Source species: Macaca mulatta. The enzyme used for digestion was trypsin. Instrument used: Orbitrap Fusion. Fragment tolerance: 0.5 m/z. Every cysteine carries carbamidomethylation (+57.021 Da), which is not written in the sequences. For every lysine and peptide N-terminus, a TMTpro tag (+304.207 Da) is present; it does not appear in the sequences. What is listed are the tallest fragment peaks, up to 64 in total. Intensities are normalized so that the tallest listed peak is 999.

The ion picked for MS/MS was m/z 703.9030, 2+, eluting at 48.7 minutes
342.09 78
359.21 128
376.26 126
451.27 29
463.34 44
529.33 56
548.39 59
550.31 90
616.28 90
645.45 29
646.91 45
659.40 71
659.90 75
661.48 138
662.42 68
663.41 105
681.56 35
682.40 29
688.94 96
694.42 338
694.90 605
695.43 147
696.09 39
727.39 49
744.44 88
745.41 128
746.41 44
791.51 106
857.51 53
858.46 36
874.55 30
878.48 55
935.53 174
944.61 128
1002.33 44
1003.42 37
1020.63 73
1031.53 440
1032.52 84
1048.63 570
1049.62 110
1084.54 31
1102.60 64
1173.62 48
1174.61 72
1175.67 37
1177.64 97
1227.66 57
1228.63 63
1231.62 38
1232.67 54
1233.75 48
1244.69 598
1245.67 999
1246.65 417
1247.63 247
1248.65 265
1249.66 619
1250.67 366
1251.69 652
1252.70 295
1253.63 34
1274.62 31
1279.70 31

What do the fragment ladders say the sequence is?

Precursor record: m/z 703.9030 | charge 2+ | neutral mass 1405.791 Da.

From the C-terminus, the y series, with water plus one proton (19.018) as its origin:
y 359.21: +340.19 = an unresolved gap
y 529.33: +170.12 = possibly A + V, or G + L/I (order not shown)
y 616.28: +86.95 = S
y 744.44: +128.16 = Q
y 857.51: +113.07 = L/I
y 944.61: +87.10 = S
y 1031.53: +86.92 = S
Last y -> MH+ (whole peptide): 375.27 = A with the terminal +304.21

b series read N-terminus first; origin at a proton (1.007):
b1 376.26: +375.25 = A with the terminal +304.21
b2 463.34: +87.08 = S
b3 550.31: +86.97 = S
b4 663.41: +113.10 = L/I
b5 791.51: +128.10 = Q
b6 878.48: +86.97 = S
b7 935.53: +57.05 = G
b8 1048.63: +113.10 = L/I
b10 1232.67: +184.04 = possibly A + L/I, or P + S (order not shown)
Last b ion to MH+ minus water: 156.12 = R

So far the sequence reads ASSLQSGL<184.04>R, with masses in place of the unread parts. I and L are not distinguished.

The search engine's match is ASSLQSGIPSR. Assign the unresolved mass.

184.04: PS, 184.085 by calculation
Total: 1405.785 Da calculated, 1405.791 Da from the precursor.

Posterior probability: 99%
Marked peaks: [(342.09, "y3-NH3"), (359.21, "y3"), (376.26, "b1"), (463.34, "b2"), (529.33, "y5"), (550.31, "b3"), (616.28, "y6"), (645.45, "b4-H2O"), (663.41, "b4"), (694.90, "parent-H2O++"), (727.39, "y7-NH3"), (744.44, "y7"), (791.51, "b5"), (857.51, "y8"), (858.46, "y8 isotope"), (878.48, "b6"), (935.53, "b7"), (944.61, "y9"), (1020.63, "a8"), (1031.53, "y10"), (1032.52, "y10 isotope"), (1048.63, "b8"), (1049.62, "b8 isotope"), (1232.67, "b10"), (1233.75, "b10 isotope")]